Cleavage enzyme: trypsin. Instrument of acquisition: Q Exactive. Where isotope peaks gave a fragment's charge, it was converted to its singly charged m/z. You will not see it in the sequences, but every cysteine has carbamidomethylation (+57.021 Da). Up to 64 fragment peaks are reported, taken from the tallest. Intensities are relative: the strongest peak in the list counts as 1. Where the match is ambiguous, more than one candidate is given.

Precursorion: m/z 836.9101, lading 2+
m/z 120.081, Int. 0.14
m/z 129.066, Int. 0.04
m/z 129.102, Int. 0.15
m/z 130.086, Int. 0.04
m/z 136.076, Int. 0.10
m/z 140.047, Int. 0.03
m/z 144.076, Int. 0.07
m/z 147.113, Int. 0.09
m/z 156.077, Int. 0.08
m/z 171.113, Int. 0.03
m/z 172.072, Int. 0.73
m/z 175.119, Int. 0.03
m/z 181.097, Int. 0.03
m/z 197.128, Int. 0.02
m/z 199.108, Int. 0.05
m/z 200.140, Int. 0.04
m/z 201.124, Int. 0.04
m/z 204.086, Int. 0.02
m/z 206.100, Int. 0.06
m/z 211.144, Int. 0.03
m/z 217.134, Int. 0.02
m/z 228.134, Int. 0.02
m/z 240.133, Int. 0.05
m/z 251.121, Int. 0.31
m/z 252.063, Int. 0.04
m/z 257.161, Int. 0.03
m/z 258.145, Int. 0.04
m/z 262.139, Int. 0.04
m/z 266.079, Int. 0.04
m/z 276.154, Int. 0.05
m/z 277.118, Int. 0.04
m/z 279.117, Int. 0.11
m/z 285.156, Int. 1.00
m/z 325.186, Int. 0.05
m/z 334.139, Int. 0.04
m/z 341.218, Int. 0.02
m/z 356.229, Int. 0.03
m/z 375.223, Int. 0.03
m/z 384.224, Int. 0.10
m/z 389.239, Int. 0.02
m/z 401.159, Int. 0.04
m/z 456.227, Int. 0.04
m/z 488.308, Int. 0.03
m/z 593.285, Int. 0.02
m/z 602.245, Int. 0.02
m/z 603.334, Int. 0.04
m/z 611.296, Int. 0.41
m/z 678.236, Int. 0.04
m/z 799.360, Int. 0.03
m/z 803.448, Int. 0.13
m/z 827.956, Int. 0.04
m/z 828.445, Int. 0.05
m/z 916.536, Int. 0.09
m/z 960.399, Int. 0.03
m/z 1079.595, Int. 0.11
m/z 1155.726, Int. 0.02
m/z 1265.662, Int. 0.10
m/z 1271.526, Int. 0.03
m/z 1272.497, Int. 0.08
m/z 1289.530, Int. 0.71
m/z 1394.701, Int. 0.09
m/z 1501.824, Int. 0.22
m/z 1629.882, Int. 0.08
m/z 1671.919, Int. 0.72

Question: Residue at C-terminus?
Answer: K, lysine.

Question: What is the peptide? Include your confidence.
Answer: MFEGEYLSLDLLDK
Certainty: 99%
Other contenders: n/a

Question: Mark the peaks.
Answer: 147.113 y1; 262.139 y2; 375.223 y3; 488.308 y4; 603.334 y5; 803.448 y7; 916.536 y8; 1079.595 y9; 1265.662 y11; 1394.701 y12; 279.117 b2; 129.102 y1-H2O; 130.086 y1-NH3; 251.121 a2; 334.139 int(FEG); 120.081 Imm-F; 136.076 Imm-Y

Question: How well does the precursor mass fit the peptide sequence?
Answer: The calculated m/z is 836.9106, so the error is -0.6 ppm.

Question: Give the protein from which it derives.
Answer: protein-ribulosamine 3-kinase (NEMVEDRAFT_v1g166358, A7S4K9), residues 60 to 73.

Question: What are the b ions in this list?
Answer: b2.

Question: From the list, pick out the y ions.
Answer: y1, y2, y3, y4, y5, y7, y8, y9, y11 and y12.